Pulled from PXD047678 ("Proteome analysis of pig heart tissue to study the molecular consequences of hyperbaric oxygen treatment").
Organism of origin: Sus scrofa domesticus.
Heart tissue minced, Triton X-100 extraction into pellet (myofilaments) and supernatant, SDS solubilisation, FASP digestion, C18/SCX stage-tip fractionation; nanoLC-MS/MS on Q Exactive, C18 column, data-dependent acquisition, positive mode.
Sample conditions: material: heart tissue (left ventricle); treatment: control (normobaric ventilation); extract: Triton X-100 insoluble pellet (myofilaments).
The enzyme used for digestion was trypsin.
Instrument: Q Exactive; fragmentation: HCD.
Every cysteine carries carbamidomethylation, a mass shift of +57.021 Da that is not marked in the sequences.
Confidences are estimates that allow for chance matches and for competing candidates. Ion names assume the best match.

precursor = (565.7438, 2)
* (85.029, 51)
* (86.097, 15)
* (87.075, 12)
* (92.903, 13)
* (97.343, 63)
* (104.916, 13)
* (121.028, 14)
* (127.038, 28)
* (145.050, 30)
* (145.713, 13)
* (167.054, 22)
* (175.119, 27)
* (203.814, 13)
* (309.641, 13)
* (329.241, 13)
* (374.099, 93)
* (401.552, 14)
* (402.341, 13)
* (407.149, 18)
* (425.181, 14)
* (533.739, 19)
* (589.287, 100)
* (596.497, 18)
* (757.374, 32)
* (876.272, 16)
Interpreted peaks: y5 589.287 | b3 374.099 | y7 757.374 | y1 175.119 | p-CH4SO++ 533.739
Suggested sequence: (pyro)-QDM(ox)PAPESTR - highly likely, 85%
PTMs: cyclisation to pyroglutamate on the N-terminus and oxidation on M3
Chemical formula: C45H71N13O19S
Calculated mass: 1129.4710 Da
Intensity explained: 40%
Neutral mass: 1129.473 Da